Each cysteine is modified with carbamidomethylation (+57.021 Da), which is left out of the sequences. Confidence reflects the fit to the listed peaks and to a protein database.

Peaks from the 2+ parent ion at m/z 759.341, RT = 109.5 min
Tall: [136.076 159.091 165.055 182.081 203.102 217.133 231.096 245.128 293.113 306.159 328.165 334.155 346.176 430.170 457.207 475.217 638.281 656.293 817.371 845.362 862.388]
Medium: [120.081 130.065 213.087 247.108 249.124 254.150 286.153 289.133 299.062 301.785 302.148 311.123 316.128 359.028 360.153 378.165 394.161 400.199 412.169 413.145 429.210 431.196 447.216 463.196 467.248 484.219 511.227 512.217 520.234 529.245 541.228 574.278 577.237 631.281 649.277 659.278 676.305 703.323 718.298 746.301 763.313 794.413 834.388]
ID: WFWENVPFTEY (prob. 99%)
PTMs: none | Intensity explained: 74% | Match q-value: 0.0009 | Protein's organism: Sordaria macrospora | Peptide ends: one end was not made by the enzyme
Labelled peaks: F immonium (120.08) | Y immonium (136.08) | W immonium (159.09) | y1 (182.08) | int. TE-CO (203.10) | int. TE-H2O (213.09) | int. PF-CO (217.13) | int. TE (231.10) | int. PF (245.13) | int. FT (249.12) | y2-H2O (293.11) | a2 (306.16) | y2 (311.12) | int. WE (316.13) | int. PFT-H2O (328.17) | b2 (334.16) | int. PFT (346.18) | int. FTE-H2O (360.15) | int. FTE (378.17) | y3-H2O (394.16) | y3 (412.17) | int. WEN (430.17) | int. FWE (463.20) | int. PFTE (475.22) | b3 (520.23) | y4-H2O (541.23) | int. FWEN (577.24) | y5-H2O (638.28) | b4 (649.28) | y5 (656.29) | b5 (763.31) | a6 (834.39) | b6-NH3 (845.36) | b6 (862.39)

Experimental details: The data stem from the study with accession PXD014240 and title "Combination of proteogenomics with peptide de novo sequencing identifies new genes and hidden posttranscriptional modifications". Sampled organism(s): Sordaria macrospora. Sample details: strain: R19027 (wild type); genotype: wild type; genome: PRJNA391581; material: mycelium; time: 7 days; medium: BMM liquid medium; method: trypsin digestion, pH 8. Peptides were generated by digestion with trypsin.